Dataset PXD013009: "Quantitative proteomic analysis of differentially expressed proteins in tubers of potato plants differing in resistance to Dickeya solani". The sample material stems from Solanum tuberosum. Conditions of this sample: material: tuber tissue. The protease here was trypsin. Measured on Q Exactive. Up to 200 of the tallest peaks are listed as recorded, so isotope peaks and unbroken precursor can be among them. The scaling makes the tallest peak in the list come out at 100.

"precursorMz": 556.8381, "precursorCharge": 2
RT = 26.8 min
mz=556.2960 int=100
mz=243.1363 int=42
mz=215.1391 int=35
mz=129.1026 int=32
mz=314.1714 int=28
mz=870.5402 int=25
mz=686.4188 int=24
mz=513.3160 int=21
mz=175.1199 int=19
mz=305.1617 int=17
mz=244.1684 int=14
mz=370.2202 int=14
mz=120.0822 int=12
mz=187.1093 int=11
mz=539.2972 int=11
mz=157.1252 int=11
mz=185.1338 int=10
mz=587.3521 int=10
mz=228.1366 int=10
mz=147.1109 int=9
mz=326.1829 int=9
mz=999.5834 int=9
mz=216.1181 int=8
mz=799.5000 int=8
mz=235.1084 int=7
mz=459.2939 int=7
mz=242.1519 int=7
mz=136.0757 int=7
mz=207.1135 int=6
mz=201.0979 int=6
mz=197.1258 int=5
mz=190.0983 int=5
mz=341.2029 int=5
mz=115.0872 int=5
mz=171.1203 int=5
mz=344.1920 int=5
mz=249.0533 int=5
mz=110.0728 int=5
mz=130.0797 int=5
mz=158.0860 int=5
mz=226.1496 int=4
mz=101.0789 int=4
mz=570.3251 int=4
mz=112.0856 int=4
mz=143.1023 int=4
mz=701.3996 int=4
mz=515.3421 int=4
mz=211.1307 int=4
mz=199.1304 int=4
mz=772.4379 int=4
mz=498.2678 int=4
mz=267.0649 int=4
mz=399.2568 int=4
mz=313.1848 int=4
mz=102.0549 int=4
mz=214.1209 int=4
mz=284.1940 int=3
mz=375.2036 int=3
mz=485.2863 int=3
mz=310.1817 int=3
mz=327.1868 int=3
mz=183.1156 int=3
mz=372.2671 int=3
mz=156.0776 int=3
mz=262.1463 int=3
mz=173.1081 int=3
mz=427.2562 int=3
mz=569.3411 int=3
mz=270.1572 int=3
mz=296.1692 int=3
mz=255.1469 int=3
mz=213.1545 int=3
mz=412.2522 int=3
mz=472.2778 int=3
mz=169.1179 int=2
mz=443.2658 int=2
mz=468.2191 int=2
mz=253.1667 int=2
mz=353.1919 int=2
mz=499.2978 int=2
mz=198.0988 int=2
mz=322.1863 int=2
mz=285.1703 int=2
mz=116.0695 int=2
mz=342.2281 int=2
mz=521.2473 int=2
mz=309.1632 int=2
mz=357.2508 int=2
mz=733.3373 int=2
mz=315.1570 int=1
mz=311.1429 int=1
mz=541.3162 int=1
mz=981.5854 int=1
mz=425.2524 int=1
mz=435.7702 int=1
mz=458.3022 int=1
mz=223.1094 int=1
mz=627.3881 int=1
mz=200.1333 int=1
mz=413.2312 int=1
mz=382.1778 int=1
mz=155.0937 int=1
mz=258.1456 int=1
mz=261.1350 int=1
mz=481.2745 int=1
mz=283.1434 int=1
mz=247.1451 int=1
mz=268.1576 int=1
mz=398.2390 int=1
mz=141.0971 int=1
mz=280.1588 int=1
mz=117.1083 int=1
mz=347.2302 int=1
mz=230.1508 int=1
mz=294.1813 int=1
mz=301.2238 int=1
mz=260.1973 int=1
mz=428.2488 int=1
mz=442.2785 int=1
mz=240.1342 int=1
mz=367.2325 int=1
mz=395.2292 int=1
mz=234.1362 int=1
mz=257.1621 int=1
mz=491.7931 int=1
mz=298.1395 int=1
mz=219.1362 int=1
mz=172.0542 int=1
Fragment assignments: b2 = 243.1363, a2 = 215.1391, y1-H2O = 129.1026, b3 = 314.1714, y8 = 870.5402, y6 = 686.4188, y2 = 244.1684, y5 = 587.3521, y1 = 147.1109, internal QSK-H2O = 326.1829, y9 = 999.5834, y7 = 799.5000, y4 = 459.2939, internal QSK = 344.1920, y5-NH3 = 570.3251, internal SKP = 313.1848, imm E = 102.0549, internal QSK-H2O iso1 = 327.1868, y3 = 372.2671, b4 = 427.2562, y5-H2O = 569.3411, y5-H2O 2+ = 285.1703, y9-H2O = 981.5854, y8 2+ = 435.7702, y5 2+ = 294.1813, internal IVQS = 428.2488
Hits:
1. IEAIVQSKPK	confident
Chemical formula: C50H89N13O15
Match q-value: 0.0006
Observed mass: 1111.662 Da